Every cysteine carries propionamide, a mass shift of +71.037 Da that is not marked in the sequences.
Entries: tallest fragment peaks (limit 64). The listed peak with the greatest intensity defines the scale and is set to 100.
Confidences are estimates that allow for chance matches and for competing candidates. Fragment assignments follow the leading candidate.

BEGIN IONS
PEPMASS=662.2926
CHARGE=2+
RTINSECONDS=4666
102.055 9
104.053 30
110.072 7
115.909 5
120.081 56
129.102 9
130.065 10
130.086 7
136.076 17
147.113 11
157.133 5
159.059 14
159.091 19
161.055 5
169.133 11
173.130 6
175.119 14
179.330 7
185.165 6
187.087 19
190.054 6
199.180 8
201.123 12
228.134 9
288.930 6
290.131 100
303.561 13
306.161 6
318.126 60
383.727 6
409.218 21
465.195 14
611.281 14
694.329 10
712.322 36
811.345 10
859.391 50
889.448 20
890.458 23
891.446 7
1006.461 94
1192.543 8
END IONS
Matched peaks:
y_1: 175.119
y_3: 409.218
y_5: 611.281
y_6: 712.322
y_7: 859.391
y_8: 1006.461
y_9: 1192.543
b_2: 318.126
b_3: 465.195
a_2: 290.131
M immonium: 104.053
F immonium: 120.081
W immonium: 159.091
Best match: MWFFTSDFSR (confidence 0.99)
Elemental formula: C63H82N14O16S
Theoretical neutral mass: 1322.5754 Da
Error: -3.6 ppm
Matched intensity: 65%
Cleavages seen: 7 of 9
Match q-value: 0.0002
Protein match: Trimethyllysine dioxygenase, mitochondrial (TMLHE, Q0VC74)
Protein positions: 220-229
Taxon: Bos taurus
Precursor neutral mass: 1322.571 Da
Residues whose order the peaks leave open: S6-D7, F8-S9

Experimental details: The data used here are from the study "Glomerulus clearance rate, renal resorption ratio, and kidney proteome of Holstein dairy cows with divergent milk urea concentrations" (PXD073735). The sample was obtained from Bos taurus. The sample: strain: German Holstein; material: kidney cortex and medulla; medium: total mixed ration, 15% crude protein. Proteins were subjected to digestion with trypsin. Measurements were performed with Q Exactive HF as the instrument.